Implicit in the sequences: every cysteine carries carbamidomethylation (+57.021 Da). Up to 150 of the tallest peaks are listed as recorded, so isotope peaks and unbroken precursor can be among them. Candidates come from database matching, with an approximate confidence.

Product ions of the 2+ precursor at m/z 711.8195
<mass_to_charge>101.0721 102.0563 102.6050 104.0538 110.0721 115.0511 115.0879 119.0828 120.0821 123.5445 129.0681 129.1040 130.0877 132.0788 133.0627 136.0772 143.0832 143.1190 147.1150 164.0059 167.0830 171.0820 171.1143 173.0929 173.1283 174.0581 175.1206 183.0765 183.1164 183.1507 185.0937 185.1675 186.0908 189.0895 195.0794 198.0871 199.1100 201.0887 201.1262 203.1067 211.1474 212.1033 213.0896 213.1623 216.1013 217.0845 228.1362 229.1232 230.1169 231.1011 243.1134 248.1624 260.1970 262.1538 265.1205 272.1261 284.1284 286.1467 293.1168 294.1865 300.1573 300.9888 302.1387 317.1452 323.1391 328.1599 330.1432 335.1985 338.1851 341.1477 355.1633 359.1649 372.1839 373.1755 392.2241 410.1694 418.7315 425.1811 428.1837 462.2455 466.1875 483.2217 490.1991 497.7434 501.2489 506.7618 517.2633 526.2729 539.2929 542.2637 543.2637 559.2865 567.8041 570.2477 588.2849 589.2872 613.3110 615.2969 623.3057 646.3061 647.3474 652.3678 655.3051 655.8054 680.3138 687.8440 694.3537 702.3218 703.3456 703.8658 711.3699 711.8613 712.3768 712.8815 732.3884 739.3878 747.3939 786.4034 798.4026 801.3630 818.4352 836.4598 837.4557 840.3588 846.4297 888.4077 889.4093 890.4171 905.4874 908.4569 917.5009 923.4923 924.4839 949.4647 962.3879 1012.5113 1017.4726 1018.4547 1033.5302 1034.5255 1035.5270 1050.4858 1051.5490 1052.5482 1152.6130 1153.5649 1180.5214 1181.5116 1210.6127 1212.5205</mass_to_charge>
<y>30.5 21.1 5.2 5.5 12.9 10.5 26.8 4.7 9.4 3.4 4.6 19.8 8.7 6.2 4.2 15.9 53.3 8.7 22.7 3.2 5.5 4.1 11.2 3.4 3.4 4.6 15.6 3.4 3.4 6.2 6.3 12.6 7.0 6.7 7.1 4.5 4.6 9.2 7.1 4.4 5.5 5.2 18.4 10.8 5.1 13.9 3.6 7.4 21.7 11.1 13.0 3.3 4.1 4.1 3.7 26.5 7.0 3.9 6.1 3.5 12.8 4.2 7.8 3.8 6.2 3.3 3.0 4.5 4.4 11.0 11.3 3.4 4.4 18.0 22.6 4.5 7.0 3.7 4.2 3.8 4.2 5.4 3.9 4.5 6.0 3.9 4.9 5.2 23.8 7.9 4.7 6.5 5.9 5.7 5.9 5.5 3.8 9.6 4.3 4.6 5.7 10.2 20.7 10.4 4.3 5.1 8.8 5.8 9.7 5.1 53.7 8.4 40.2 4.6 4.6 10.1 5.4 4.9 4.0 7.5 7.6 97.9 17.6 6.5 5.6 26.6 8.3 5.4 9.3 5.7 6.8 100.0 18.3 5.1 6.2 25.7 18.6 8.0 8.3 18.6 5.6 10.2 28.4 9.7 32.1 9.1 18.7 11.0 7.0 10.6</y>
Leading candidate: GGQYESWNYYR [0.90]
Monoisotopic mass: 1421.6000 Da
Protein: DnaJ homolog subfamily C member 10 (DNAJC10, Q8IXB1)
Protein positions: 109-119
Taxon: Homo sapiens
Measured neutral mass: 1421.624 Da
Residues the ladder does not order: Y4-E5
Fragment ions:
| m/z | ion |
|---|---|
| 175.12 | y1 |
| 338.19 | y2 |
| 501.25 | y3 |
| 615.30 | y4 |
| 801.36 | y5 |
| 888.41 | y6 |
| 1180.52 | y8 |
| 115.05 | b2 |
| 243.11 | b3 |
| 101.07 | imm. Q |
| 102.06 | imm. E |
| 136.08 | imm. Y |
| 889.41 | y6+i |
| 890.42 | y6+2i |

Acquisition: Origin (species): Homo sapiens. Sample conditions: strain: HK-2; material: cells; treatment: sodium oxalate. Cleaved with trypsin. Peptides were fragmented with HCD and the spectra were recorded on Q Exactive.